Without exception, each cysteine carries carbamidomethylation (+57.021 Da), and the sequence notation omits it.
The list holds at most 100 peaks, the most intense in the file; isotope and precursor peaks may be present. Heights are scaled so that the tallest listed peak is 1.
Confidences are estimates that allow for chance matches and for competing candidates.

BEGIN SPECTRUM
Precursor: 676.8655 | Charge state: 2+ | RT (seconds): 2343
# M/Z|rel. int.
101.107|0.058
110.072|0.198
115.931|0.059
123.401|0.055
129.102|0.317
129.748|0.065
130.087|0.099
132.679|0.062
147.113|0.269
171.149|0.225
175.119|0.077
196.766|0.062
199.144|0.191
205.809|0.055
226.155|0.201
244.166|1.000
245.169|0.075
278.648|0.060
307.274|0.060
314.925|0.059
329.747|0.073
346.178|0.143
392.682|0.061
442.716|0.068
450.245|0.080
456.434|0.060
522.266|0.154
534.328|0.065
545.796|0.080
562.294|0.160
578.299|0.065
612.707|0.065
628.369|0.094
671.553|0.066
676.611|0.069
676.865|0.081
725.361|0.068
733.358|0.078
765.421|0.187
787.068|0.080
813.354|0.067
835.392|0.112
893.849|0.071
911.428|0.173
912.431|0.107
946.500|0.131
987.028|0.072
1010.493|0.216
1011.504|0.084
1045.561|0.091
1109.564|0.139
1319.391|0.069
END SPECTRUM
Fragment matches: 147.113 y1 +K | 244.166 y2 +P | 628.369 y6 | 765.421 y7 +H | 199.144 b2 +VV | 346.178 b3 +M[Oxidation] | 725.361 b6 +ELH | 911.428 b8 +AD | 1010.493 b9 +V | 1109.564 b10 +V | 129.102 y1-18 | 130.087 y1-17 | 226.155 y2-18 | 946.500 b9-64 | 1045.561 b10-64 | 171.149 a2 | 676.865 p^2+ | 101.107 imm(K) | 110.072 imm(H) | 245.169 y2 13C | 912.431 b8 13C | 1011.504 b9 13C
Candidates: {"VVM[Oxidation]ELHADVVPK": "high"}
Modifications: oxidation on M3
Explained intensity: 65%
Bond coverage: 8 of 11
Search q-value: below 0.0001
Measured neutral mass: 1351.716 Da

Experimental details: Sample: Dicentrarchus labrax. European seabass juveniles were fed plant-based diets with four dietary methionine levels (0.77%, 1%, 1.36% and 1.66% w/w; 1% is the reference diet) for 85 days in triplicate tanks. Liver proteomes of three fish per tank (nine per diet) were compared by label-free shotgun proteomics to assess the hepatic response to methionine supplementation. Recorded for this sample: material: liver; time: 85 days of feeding. Proteolysis: trypsin. Acquisition instrument: Q Exactive.